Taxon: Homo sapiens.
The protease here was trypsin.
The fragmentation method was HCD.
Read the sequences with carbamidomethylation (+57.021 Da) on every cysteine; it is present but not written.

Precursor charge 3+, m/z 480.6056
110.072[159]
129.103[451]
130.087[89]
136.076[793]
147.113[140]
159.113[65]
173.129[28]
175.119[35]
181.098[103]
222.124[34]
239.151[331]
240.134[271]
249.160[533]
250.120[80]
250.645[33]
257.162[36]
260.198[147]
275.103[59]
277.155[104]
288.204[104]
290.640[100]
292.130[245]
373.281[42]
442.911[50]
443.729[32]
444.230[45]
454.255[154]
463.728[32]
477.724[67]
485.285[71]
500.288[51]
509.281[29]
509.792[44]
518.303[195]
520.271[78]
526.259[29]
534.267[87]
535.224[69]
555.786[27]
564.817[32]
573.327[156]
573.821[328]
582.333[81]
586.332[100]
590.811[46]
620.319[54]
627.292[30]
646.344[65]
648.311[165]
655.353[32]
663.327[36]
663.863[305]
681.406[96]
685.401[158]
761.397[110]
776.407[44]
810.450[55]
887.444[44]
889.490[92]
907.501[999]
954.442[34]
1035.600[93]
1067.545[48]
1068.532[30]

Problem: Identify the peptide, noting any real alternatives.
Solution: LYQKPEGNHIIK
Certainty: 99%
Other candidates: none

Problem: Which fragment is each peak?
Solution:
110.07  immonium H
129.10  y1-H2O
130.09  y1-NH3
136.08  immonium Y
147.11  y1
249.16  a2
257.16  int QK
260.20  y2
277.16  b2
292.13  int YQ
373.28  y3
442.91  y11^3
454.26  y8^2
509.79  y9-NH3^2
518.30  y9^2
534.27  b9^2
535.22  int PEGNH
573.33  y10-H2O^2
573.82  y10-NH3^2
582.33  y10^2
590.81  b10^2
648.31  int PEGNHI
655.35  y11-NH3^2
663.86  y11^2
681.41  y6
810.45  y7
889.49  y8-H2O
907.50  y8
1035.60  y9